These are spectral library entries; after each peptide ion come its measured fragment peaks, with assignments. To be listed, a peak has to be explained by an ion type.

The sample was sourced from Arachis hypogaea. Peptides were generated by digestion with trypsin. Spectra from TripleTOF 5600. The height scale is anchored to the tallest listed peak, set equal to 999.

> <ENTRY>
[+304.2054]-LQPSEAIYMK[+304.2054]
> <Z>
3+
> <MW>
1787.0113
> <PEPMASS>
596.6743
418.293:999 b1; 136.076:730 imm. Y; 546.351:669 b2; 451.315:506 y1; 305.211:352 tag ion;
930.511:288 b6; 582.354:248 y2; 745.423:210 y3; 859.479:192 b5; 390.297:127 a1;
385.169:101 PSEA internal
Match confidence: very strong, 99%